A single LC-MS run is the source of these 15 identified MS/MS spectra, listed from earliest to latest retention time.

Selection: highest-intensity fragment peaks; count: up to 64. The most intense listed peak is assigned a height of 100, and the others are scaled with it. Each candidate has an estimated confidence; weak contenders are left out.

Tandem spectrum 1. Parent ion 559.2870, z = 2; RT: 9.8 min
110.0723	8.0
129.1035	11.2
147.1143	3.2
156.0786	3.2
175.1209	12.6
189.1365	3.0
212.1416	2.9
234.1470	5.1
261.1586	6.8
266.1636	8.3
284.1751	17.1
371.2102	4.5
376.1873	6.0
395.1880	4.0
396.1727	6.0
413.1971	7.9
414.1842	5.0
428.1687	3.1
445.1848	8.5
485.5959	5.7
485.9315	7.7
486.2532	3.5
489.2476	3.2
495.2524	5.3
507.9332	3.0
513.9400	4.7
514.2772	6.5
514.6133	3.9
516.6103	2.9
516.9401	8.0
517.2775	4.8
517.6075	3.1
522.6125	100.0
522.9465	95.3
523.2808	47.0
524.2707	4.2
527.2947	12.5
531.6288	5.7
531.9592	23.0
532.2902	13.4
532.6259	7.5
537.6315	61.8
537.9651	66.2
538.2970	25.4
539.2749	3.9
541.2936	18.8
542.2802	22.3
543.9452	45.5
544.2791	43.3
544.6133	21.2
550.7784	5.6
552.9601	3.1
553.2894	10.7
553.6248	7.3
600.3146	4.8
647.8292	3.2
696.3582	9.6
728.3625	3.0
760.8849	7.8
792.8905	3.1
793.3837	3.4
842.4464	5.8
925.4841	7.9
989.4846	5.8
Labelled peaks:
- 147.1143: y1 +K
- 234.1470: y2 +S
- 371.2102: y3 +H
- 600.3146: y5 +TQ
- 842.4464: y7 +EI
- 989.4846: y8 +M(ox)
- 129.1035: y1-H2O
- 925.4841: y8-CH4SO
- 212.1416: b2-CH4SO
- 527.2947: precursor-CH4SO++
- 550.7784: precursor-NH3++
- 110.0723: imm. H
First choice: KM(ox)EITQHSK - 90%
Chemical formula: C46H80N14O16S | Monoisotopic mass: 1116.5597 Da | Error: -0.3 ppm | Backbone bonds with an ion: 6 of 8

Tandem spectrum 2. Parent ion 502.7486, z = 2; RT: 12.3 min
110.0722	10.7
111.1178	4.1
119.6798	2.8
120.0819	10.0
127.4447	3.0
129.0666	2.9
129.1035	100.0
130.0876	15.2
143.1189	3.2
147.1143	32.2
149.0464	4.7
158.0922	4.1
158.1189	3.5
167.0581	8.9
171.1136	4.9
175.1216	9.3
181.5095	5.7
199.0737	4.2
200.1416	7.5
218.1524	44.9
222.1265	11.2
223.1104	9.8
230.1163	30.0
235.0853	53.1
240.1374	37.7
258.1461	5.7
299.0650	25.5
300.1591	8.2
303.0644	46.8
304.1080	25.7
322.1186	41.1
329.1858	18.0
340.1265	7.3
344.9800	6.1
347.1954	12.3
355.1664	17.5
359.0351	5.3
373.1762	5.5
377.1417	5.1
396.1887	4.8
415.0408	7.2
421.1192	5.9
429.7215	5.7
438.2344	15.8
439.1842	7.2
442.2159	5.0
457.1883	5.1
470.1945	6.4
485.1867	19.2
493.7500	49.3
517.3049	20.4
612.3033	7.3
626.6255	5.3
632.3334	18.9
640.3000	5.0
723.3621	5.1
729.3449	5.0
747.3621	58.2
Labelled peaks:
- 147.1143: y1 +K
- 218.1524: y2 +A
- 347.1954: y3 +E
- 517.3049: y5 +GL
- 632.3334: y6 +D
- 747.3621: y7 +D
- 438.2344: y8++ +K
- 258.1461: b2 +EK
- 373.1762: b3 +D
- 129.1035: y1-H2O
- 130.0876: y1-NH3
- 200.1416: y2-H2O
- 329.1858: y3-H2O
- 729.3449: y7-H2O
- 429.7215: y8-NH3++
- 240.1374: b2-H2O
- 355.1664: b3-H2O
- 470.1945: b4-H2O
- 640.3000: b6-H2O
- 493.7500: precursor-H2O++
- 143.1189: GL-CO internal
- 171.1136: GL internal
- 300.1591: GLE internal
First choice: EKDDGLEAK - 99%
Chemical formula: C41H69N11O18 | Monoisotopic mass: 1003.4822 Da | Error: +0.4 ppm | Backbone bonds with an ion: 7 of 8

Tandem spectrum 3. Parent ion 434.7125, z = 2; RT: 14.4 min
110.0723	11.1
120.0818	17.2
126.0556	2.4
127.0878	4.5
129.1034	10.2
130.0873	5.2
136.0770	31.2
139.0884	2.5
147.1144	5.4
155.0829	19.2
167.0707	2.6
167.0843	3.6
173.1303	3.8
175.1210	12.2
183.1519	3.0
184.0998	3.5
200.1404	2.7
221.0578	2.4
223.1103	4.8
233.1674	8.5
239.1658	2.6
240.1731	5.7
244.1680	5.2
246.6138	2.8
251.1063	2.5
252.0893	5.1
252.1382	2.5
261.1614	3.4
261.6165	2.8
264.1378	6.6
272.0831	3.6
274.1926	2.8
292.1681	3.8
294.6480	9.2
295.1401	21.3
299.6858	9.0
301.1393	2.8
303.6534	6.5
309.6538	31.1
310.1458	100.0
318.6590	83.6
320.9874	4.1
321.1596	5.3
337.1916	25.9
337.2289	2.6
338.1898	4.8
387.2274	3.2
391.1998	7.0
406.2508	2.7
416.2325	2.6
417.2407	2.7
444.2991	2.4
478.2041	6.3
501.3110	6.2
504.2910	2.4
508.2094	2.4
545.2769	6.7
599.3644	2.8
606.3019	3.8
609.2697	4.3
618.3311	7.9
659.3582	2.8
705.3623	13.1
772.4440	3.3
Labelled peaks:
- 175.1210: y1 +R
- 391.1998: y3 +SE
- 618.3311: y5 +NI
- 705.3623: y6 +S
- 251.1063: b2 +YS
- 223.1103: a2
- 136.0770: imm. Y
First choice: YSNISER - 90%
Chemical formula: C36H57N11O14 | Monoisotopic mass: 867.4086 Da | Error: +2.1 ppm | Backbone bonds with an ion: 4 of 6

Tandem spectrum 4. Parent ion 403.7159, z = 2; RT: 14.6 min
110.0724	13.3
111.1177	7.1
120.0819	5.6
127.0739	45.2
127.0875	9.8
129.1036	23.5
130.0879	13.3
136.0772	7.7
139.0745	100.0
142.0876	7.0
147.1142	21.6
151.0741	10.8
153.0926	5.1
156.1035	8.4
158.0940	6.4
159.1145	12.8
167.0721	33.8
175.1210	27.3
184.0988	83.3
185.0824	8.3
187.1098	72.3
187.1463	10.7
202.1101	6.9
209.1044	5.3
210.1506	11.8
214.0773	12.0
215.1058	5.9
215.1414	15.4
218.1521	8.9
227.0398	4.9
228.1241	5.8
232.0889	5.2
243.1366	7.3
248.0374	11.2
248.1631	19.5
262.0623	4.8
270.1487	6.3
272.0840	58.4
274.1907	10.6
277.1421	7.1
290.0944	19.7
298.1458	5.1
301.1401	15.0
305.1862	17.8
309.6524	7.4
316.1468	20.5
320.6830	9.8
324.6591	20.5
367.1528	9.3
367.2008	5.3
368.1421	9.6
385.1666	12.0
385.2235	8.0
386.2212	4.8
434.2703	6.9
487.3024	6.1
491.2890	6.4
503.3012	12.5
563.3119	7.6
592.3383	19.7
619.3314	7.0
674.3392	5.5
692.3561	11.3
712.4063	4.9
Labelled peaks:
- 147.1142: y1 +K
- 218.1521: y2 +A
- 305.1862: y3 +S
- 491.2890: y5 +SV
- 592.3383: y6 +T
- 215.1058: b2 +DV
- 129.1036: y1-H2O
- 130.0879: y1-NH3
- 298.1458: b3-H2O
- 187.1098: a2
First choice: DVTSVSAK - 98%
Chemical formula: C33H59N9O14 | Monoisotopic mass: 805.4181 Da | Error: -1.1 ppm | Backbone bonds with an ion: 5 of 7

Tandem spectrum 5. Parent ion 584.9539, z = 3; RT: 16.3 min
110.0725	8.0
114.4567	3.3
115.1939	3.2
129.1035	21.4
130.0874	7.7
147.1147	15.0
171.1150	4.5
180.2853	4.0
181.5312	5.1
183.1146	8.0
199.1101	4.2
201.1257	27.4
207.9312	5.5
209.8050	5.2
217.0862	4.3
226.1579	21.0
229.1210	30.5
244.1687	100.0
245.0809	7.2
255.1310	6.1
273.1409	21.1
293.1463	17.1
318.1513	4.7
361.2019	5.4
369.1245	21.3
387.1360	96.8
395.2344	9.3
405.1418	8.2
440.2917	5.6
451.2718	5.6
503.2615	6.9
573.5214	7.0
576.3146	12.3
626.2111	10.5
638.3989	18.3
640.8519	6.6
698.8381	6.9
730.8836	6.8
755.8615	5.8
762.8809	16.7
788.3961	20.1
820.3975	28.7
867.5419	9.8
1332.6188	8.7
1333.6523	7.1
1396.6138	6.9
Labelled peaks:
- 147.1147: y1 +K
- 244.1687: y2 +P
- 440.2917: y4 +PV
- 638.3989: y6 +PT
- 867.5419: y8 +TK
- 762.8809: y13++
- 820.3975: y14++ +D
- 229.1210: b2 +LD
- 129.1035: y1-H2O
- 130.0874: y1-NH3
- 226.1579: y2-H2O
- 730.8836: y13-CH4SO++
- 788.3961: y14-CH4SO++
- 201.1257: a2
- 171.1150: PT-CO internal
- 199.1101: PT internal
- 217.0862: DE-CO internal
- 245.0809: DE internal
- 395.2344: PTPV internal
- 110.0725: imm. H
First choice: LDEDEHM(ox)TKPTPVPK - 99%
Chemical formula: C75H121N19O27S | Monoisotopic mass: 1751.8400 Da | Error: -0.1 ppm | Backbone bonds with an ion: 7 of 14

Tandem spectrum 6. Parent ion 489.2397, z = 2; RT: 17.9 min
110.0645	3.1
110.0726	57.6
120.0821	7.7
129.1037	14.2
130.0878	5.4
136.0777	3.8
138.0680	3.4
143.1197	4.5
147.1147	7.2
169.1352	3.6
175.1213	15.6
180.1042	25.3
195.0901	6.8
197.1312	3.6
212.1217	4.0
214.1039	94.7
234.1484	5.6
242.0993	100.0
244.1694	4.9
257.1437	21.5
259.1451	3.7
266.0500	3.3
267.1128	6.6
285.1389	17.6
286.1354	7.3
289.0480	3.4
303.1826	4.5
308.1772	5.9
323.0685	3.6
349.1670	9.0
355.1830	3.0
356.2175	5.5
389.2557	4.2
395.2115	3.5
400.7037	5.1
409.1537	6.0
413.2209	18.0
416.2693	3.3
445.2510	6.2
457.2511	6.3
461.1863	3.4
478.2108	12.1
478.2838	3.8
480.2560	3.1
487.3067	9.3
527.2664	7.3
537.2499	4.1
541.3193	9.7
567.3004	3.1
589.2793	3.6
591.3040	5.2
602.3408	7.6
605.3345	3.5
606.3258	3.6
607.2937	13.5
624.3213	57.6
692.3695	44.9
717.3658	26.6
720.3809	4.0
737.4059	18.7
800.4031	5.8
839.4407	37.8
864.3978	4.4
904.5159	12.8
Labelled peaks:
- 175.1213: y1 +R
- 303.1826: y2 +Q
- 416.2693: y3 +I
- 487.3067: y4 +A
- 602.3408: y5 +D
- 717.3658: y6 +D
- 864.3978: y7 +M(ox)
- 800.4031: y7-CH4SO
- 197.1312: b2-CH4SO
- 457.2511: precursor-CH4SO++
First choice: LM(ox)DDAIQR - 90%
Chemical formula: C39H68N12O15S | Monoisotopic mass: 976.4648 Da | Error: +0.1 ppm | Backbone bonds with an ion: 7 of 7

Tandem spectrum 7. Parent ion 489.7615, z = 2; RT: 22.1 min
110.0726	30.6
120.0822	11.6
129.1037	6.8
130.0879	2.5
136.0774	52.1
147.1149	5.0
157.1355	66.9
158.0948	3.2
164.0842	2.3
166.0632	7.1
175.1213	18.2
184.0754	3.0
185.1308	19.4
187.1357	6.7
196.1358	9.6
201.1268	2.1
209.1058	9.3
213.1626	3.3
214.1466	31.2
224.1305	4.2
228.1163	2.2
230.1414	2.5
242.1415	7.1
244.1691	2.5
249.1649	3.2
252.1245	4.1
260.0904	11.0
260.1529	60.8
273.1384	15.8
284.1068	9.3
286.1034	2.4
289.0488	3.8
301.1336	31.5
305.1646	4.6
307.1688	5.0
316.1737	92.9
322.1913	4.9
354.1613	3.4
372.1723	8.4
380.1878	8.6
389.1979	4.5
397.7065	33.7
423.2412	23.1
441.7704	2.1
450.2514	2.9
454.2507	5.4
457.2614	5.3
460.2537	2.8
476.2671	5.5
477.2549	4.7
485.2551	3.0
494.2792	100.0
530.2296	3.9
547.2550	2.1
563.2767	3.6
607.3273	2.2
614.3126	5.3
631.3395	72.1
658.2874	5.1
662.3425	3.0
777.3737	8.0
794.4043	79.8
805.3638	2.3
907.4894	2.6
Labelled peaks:
- 175.1213: y1 +R
- 322.1913: y2 +F
- 423.2412: y3 +T
- 494.2792: y4 +A
- 631.3395: y5 +H
- 316.1737: y5++
- 794.4043: y6 +Y
- 397.7065: y6++
- 907.4894: y7 +I
- 454.2507: y7++
- 185.1308: b2 +AI
- 485.2551: b4 +YH
- 158.0948: y1-NH3
- 305.1646: y2-NH3
- 476.2671: y4-H2O
- 477.2549: y4-NH3
- 614.3126: y5-NH3
- 307.1688: y5-H2O++
- 777.3737: y6-NH3
- 157.1355: a2
- 457.2614: a4
- 209.1058: HA internal
- 273.1384: YH-CO internal
- 301.1336: YH internal
- 372.1723: YHA internal
- 110.0726: imm. H
- 120.0822: imm. F
- 136.0774: imm. Y
First choice: AIYHATFR - 99%
Chemical formula: C46H67N13O11 | Monoisotopic mass: 977.5083 Da | Error: +0.2 ppm | Backbone bonds with an ion: 7 of 7

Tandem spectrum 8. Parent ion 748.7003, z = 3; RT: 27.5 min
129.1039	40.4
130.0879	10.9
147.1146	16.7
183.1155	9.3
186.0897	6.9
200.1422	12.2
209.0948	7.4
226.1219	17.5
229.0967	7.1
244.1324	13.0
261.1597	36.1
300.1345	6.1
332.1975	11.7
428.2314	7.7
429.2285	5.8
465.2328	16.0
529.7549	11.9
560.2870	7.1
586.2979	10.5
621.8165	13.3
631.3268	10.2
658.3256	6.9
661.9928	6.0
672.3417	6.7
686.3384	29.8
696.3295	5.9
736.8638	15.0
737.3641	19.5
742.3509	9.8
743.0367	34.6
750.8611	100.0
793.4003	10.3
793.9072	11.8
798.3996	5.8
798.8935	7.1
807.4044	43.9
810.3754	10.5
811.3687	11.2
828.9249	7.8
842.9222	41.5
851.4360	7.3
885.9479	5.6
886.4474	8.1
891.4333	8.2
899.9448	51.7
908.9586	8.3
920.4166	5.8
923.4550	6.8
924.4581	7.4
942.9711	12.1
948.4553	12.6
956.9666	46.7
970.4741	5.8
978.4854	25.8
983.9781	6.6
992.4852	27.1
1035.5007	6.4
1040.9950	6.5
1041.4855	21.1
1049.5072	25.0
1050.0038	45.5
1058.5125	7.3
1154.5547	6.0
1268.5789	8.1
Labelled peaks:
- 147.1146: y1 +K
- 261.1597: y2 +N
- 332.1975: y3 +A
- 560.2870: y5 +NN
- 631.3268: y6 +A
- 793.9072: y14++
- 908.9586: y16++ +TE
- 428.2314: b4
- 658.3256: b6 +TE
- 465.2328: b8++ +RD
- 529.7549: b9++ +E
- 586.2979: b10++ +L
- 621.8165: b11++ +A
- 686.3384: b12++ +E
- 750.8611: b13++ +E
- 807.4044: b14++ +I
- 842.9222: b15++ +A
- 899.9448: b16++ +N
- 956.9666: b17++ +N
- 992.4852: b18++ +A
- 1049.5072: b19++ +N
- 129.1039: y1-H2O
- 130.0879: y1-NH3
- 244.1324: y2-NH3
- 1035.5007: y19-H2O++
- 1154.5547: b10-NH3
- 742.3509: b13-NH3++
- 798.3996: b14-H2O++
- 798.8935: b14-NH3++
- 891.4333: b16-NH3++
- 948.4553: b17-NH3++
- 983.9781: b18-NH3++
- 1040.9950: b19-NH3++
- 743.0367: precursor-NH3+++
- 186.0897: AN internal
- 229.0967: NN internal
- 300.1345: ANN internal
- 1050.0038: b19++ iso1
First choice: RAAETERDELAEEIANNANK - 99%
Chemical formula: C90H150N30O37 | Monoisotopic mass: 2243.0778 Da | Error: +0.6 ppm | Backbone bonds with an ion: 14 of 19
Probable second peptide in the scan: QVDTEINGEDFTK, charge 2, m/z 748.35; its peaks: y6 696.3295, y7 810.3754, y8 923.4550, y11 1268.5789

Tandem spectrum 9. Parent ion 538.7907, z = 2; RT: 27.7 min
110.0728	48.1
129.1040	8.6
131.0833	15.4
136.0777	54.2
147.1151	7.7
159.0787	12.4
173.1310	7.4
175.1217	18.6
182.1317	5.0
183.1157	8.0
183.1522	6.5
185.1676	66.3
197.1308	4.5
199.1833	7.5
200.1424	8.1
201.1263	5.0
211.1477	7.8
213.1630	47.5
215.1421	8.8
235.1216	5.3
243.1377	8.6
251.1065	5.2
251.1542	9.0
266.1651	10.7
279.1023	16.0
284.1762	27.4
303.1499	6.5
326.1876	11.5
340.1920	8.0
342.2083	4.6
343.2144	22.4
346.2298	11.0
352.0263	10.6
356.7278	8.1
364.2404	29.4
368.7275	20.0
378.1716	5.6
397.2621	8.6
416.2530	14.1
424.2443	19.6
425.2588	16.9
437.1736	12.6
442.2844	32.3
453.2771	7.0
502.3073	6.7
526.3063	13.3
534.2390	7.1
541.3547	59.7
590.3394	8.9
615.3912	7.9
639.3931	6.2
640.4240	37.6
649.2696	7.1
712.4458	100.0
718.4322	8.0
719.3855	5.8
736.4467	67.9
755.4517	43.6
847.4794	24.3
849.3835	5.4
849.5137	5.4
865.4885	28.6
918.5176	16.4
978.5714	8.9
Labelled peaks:
- 175.1217: y1 +R
- 343.2144: y3 +PA
- 442.2844: y4 +V
- 541.3547: y5 +V
- 640.4240: y6 +V
- 755.4517: y7 +D
- 918.5176: y8 +Y
- 159.0787: b2 +SA
- 437.1736: b4 +YD
- 326.1876: y3-NH3
- 425.2588: y4-NH3
- 131.0833: a2
- 378.1716: YDV internal
- 136.0777: imm. Y
First choice: SAYDVVVPAR - 99%
Chemical formula: C48H77N13O15 | Monoisotopic mass: 1075.5662 Da | Error: +0.6 ppm | Backbone bonds with an ion: 7 of 9

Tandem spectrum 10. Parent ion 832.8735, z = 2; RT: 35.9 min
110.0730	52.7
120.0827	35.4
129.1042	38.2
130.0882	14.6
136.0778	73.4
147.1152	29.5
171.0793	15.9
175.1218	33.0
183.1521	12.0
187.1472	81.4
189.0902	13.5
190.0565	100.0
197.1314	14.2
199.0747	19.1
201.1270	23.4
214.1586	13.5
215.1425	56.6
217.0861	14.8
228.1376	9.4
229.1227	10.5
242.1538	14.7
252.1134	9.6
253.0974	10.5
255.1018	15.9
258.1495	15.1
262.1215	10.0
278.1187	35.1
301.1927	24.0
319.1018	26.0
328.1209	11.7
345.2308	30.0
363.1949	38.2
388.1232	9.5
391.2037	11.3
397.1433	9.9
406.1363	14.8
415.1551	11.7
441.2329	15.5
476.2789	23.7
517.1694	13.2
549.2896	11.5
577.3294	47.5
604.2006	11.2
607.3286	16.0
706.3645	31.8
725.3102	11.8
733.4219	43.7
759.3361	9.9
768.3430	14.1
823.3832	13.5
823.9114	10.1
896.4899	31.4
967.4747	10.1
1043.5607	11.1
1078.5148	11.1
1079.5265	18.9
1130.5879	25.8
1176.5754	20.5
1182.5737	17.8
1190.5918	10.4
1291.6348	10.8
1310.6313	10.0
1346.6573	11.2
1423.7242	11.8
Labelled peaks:
- 147.1152: y1 +K
- 363.1949: y3 +SE
- 476.2789: y4 +L
- 577.3294: y5 +T
- 733.4219: y7 +GV
- 896.4899: y8 +Y
- 1043.5607: y9 +F
- 1130.5879: y10 +S
- 1346.6573: y12 +SE
- 190.0565: b1 +(ac)-M(ox)
- 319.1018: b2 +E
- 406.1363: b3 +S
- 129.1042: y1-H2O
- 130.0882: y1-NH3
- 258.1495: y2-H2O
- 255.1018: b2-CH4SO
- 388.1232: b3-H2O
- 517.1694: b4-H2O
- 604.2006: b5-H2O
- 120.0827: imm. F
- 136.0778: imm. Y
First choice: (ac)-M(ox)ESESFYGVTLSEK - 99%
Chemical formula: C72H109N15O28S | Monoisotopic mass: 1663.7287 Da | Error: +2.2 ppm | Backbone bonds with an ion: 11 of 13

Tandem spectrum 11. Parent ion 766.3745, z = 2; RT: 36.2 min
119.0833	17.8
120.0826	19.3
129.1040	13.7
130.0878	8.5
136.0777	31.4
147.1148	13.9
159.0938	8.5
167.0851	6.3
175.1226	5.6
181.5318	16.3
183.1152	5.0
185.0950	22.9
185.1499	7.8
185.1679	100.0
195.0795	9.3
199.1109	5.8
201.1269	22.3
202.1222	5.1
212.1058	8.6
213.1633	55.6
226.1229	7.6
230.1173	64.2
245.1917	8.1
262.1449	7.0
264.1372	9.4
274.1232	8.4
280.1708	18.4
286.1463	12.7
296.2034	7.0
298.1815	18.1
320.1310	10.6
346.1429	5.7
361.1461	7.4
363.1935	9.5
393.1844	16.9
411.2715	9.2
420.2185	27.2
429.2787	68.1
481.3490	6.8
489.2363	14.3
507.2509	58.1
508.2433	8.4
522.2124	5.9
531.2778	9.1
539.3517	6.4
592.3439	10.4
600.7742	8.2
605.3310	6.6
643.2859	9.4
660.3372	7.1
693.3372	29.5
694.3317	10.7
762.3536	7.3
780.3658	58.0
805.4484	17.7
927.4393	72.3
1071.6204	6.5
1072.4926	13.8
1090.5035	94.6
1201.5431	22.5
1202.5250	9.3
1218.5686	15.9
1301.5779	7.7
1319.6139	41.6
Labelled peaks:
- 147.1148: y1 +K
- 262.1449: y2 +D
- 363.1935: y3 +T
- 420.2185: y4 +G
- 507.2509: y5 +S
- 693.3372: y6 +W
- 780.3658: y7 +S
- 927.4393: y8 +F
- 1090.5035: y9 +Y
- 1218.5686: y10 +Q
- 1319.6139: y11 +T
- 213.1633: b2 +LV
- 129.1040: y1-H2O
- 130.0878: y1-NH3
- 489.2363: y5-H2O
- 762.3536: y7-H2O
- 1072.4926: y9-H2O
- 1201.5431: y10-NH3
- 600.7742: y10-H2O++
- 296.2034: b3-H2O
- 185.1679: a2
- 183.1152: VT-H2O internal
- 201.1269: VT internal
- 202.1222: TQ-CO internal
- 212.1058: TQ-H2O internal
- 230.1173: TQ internal
- 274.1232: SW internal
- 393.1844: TQY internal
- 120.0826: imm. F
- 136.0777: imm. Y
- 159.0938: imm. W
First choice: LVTQYFSWSGTDK - 99%
Chemical formula: C71H102N16O22 | Monoisotopic mass: 1530.7355 Da | Error: -0.7 ppm | Backbone bonds with an ion: 11 of 12

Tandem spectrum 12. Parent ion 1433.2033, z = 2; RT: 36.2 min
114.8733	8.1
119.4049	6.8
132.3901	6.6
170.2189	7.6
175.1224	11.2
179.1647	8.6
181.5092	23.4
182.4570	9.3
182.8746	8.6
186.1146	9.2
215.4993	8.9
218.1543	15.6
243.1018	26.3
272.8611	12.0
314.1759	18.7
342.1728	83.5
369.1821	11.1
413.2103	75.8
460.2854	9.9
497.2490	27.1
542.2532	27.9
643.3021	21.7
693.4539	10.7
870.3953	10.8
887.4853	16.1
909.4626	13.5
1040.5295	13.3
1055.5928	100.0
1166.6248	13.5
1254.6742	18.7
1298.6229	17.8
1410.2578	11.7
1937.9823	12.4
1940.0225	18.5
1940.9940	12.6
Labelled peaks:
- 218.1543: y2 +AK
- 460.2854: y4 +LE
- 887.4853: y8
- 1055.5928: y10 +PA
- 1254.6742: y12 +AQ
- 243.1018: b2 +(ac)-AE
- 342.1728: b3 +V
- 413.2103: b4 +A
- 542.2532: b5 +E
- 643.3021: b6 +T
- 1166.6248: y11-NH3
- 314.1759: a3
- 369.1821: PAEA internal
First choice: (ac)-AEVAETPSVEAQEEVAQPAEAQVLEAK - 90%
Chemical formula: C122H197N31O48 | Monoisotopic mass: 2864.3927 Da | Error: -0.2 ppm | Backbone bonds with an ion: 10 of 26

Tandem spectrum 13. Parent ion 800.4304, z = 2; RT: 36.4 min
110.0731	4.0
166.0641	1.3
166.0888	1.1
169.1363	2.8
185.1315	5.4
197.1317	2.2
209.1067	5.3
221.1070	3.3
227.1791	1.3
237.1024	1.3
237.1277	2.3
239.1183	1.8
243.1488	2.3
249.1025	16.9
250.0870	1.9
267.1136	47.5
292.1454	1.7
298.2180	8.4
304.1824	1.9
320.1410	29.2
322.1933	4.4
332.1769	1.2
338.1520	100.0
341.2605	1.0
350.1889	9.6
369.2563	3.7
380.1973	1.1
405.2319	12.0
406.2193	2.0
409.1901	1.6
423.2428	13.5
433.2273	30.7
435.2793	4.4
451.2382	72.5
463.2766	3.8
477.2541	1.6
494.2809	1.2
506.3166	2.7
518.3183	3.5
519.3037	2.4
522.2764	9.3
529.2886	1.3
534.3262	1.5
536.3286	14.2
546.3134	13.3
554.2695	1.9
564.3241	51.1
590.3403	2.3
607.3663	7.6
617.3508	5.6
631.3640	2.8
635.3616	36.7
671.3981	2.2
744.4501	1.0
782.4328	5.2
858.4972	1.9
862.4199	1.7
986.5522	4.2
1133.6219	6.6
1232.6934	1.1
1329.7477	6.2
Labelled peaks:
- 631.3640: y7
- 744.4501: y8 +I
- 858.4972: y9 +N
- 986.5522: y11 +GA
- 1133.6219: y12 +F
- 1232.6934: y13 +V
- 1329.7477: y14 +P
- 350.1889: b5-H2O
First choice: GGGVPVFGANIGAGSLAR - 90%
Chemical formula: C70H114N22O21 | Monoisotopic mass: 1598.8529 Da | Error: -4.1 ppm | Backbone bonds with an ion: 7 of 17

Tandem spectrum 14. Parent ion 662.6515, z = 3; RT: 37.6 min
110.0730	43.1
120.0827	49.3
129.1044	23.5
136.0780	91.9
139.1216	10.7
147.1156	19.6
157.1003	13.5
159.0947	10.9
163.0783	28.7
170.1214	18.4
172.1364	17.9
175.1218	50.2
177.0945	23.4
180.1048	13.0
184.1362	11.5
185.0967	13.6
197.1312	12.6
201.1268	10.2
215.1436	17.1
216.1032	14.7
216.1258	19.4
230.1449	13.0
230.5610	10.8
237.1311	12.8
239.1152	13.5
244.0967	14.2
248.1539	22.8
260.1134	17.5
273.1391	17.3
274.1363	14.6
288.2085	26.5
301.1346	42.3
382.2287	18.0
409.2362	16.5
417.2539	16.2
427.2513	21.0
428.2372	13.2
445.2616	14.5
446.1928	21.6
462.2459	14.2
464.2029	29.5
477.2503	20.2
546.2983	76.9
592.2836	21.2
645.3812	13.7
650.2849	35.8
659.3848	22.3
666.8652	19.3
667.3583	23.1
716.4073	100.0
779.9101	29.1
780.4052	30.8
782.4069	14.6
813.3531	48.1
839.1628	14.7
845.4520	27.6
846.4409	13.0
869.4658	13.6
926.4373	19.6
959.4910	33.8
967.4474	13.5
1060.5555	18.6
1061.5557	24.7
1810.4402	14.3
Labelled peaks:
- 175.1218: y1 +R
- 288.2085: y2 +L
- 417.2539: y3 +E
- 546.2983: y4 +E
- 659.3848: y5 +I
- 716.4073: y6 +G
- 845.4520: y7 +E
- 959.4910: y8 +N
- 1060.5555: y9 +T
- 301.1346: b2 +HY
- 464.2029: b3 +Y
- 650.2849: b4 +W
- 813.3531: b5 +Y
- 926.4373: b6 +L
- 446.1928: b3-H2O
- 273.1391: a2
- 197.1312: LT-H2O internal
- 215.1436: LT internal
- 216.1032: TN internal
- 244.0967: NE internal
- 110.0730: imm. H
- 136.0780: imm. Y
- 159.0947: imm. W
- 1061.5557: y9 iso1
First choice: HYYWYLTNEGIEELR - 99%
Chemical formula: C93H128N22O27 | Monoisotopic mass: 1984.9319 Da | Error: +0.4 ppm | Backbone bonds with an ion: 13 of 14

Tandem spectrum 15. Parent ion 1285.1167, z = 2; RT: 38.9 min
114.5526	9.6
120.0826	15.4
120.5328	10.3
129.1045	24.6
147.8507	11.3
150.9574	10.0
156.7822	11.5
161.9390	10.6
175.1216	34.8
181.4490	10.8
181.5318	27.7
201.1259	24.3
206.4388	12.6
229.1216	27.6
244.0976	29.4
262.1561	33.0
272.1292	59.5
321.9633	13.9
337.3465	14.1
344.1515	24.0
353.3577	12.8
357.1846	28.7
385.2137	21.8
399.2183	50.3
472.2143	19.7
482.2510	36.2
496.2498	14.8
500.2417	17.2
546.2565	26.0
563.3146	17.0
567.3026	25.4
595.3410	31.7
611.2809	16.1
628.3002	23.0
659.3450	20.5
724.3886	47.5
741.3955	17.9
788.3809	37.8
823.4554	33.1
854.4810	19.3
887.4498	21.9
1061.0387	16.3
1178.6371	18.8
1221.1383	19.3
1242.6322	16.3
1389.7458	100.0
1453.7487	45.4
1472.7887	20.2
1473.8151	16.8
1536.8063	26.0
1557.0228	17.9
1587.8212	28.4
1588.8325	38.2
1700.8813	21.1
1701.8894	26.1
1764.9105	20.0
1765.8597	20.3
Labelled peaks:
- 175.1216: y1 +R
- 262.1561: y2 +S
- 399.2183: y3 +H
- 546.2565: y4 +M(ox)
- 659.3450: y5 +L
- 788.3809: y6 +E
- 887.4498: y7 +V
- 1242.6322: y10 +NQL
- 1453.7487: y12 +PN
- 272.1292: b3 +GVD
- 385.2137: b4 +L
- 500.2417: b5 +D
- 628.3002: b6 +Q
- 741.3955: b7 +L
- 854.4810: b8 +L
- 482.2510: y4-CH4SO
- 595.3410: y5-CH4SO
- 724.3886: y6-CH4SO
- 823.4554: y7-CH4SO
- 1178.6371: y10-CH4SO
- 1389.7458: y12-CH4SO
- 611.2809: b6-NH3
- 129.1045: a2
- 344.1515: DLD internal
- 357.1846: LDQ internal
First choice: GVDLDQLLDM(ox)PNNQLVELM(ox)HSR - 90%
Chemical formula: C107H177N31O38S2 | Monoisotopic mass: 2568.2312 Da | Error: -4.8 ppm | Backbone bonds with an ion: 15 of 21

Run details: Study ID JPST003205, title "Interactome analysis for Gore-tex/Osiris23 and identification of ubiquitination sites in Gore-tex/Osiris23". The sample derives from Drosophila melanogaster. Experimental condition: strain: Schneider 2 (S2) cells; material: cultured cells; medium: Sf-900II serum-free medium. Proteins were cut into peptides with trypsin.